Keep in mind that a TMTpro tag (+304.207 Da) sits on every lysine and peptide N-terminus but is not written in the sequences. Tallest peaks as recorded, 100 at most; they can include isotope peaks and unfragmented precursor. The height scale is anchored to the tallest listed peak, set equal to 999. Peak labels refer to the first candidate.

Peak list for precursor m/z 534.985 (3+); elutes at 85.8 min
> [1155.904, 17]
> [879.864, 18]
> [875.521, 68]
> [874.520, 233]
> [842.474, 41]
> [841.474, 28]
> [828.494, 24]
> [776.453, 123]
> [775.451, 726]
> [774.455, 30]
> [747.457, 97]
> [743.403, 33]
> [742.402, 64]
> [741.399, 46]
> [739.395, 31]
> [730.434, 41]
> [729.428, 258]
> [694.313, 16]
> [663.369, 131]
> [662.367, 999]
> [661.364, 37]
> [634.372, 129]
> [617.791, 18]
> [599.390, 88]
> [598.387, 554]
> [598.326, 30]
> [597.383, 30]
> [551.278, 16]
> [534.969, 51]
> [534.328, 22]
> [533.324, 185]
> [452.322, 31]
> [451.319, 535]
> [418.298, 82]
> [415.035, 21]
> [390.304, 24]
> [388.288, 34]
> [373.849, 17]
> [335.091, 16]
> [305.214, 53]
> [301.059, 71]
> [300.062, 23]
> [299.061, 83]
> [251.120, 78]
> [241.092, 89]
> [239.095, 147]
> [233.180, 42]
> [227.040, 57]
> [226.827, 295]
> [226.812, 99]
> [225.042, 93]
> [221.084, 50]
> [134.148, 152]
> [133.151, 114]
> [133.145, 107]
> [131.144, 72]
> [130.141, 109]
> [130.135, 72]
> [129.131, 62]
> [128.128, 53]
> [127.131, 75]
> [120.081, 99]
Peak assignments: 120.081 [immonium F], 127.131 [tag reporter], 128.128 [tag reporter], 129.131 [tag reporter], 130.135 [tag reporter], 130.141 [tag reporter], 131.144 [tag reporter], 133.145 [tag reporter], 133.151 [tag reporter], 134.148 [tag reporter], 305.214 [tag ion], 390.304 [a1], 418.298 [b1], 451.319 [y1], 452.322 [y1 isotope], 533.324 [b2], 534.328 [b2 isotope], 598.387 [y2], 599.390 [y2 isotope], 634.372 [a3], 662.367 [b3], 663.369 [b3 isotope], 729.428 [y3], 730.434 [y3 isotope], 747.457 [a4], 775.451 [b4], 776.453 [b4 isotope], 828.494 [y4], 874.520 [b5], 875.521 [b5 isotope]
Best candidate: IDEIVMFK, firm, 99%
Formula: C62[13C]14H125N11[15N]4O19S
Theoretical neutral mass: 1601.9348 Da
Share of listed intensity explained: 76%
Bond coverage: 7 of 7
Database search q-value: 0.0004
Source protein: Chaperone protein ClpB (clpB, Q6MIV0)
Position in protein: 757-764
Protein's organism: Bdellovibrio bacteriovorus
Order taken from the database: none

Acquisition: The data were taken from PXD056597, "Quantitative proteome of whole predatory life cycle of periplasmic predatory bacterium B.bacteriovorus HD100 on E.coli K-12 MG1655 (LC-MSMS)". The sample was prepared from Bdellovibrio bacteriovorus HD100. Sample conditions: strain: HD100 and K-12 MG1655; material: cell pellet; genotype: wild type; medium: Ca/HEPES buffer. Digestion enzyme: trypsin. Tandem mass spectra were obtained on Orbitrap Fusion Lumos.